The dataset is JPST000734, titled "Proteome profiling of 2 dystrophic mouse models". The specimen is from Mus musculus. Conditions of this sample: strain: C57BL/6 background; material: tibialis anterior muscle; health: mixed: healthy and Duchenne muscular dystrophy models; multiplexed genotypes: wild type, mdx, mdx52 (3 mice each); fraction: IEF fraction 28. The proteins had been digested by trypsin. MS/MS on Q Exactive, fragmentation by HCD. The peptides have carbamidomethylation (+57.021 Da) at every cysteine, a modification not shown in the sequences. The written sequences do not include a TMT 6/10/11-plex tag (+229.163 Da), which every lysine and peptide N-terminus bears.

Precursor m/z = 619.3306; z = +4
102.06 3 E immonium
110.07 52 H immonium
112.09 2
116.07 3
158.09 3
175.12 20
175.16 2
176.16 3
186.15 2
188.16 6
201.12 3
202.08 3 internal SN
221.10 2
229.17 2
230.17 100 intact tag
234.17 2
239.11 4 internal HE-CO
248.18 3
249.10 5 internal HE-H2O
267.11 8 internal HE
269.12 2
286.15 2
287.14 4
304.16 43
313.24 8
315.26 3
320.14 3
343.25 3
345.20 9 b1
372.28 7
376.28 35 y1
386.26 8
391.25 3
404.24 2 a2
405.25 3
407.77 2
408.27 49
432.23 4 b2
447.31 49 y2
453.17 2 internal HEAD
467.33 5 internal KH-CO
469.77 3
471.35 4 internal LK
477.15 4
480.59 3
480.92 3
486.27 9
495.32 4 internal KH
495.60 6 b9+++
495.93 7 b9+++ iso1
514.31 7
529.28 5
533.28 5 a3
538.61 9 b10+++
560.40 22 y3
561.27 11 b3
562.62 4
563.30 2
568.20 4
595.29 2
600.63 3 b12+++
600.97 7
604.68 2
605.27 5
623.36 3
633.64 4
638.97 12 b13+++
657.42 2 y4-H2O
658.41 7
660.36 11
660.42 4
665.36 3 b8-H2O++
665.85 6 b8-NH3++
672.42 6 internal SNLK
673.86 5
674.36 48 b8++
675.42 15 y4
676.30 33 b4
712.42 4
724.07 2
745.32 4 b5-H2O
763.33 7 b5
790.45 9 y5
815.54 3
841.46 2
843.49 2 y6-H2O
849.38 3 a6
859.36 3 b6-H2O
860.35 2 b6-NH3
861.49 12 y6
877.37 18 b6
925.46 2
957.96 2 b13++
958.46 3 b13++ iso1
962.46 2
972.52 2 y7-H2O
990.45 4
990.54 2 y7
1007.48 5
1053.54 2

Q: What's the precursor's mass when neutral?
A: The neutral mass is 2473.293 Da, from (m/z − 1.00728) × 4.

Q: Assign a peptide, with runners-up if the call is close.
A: DSEDSNLKHEADDLAK
Probability correct: 0.99
Alternative assignments: none

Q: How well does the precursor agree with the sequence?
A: Calculated m/z: 619.3299; error: +1.1 ppm.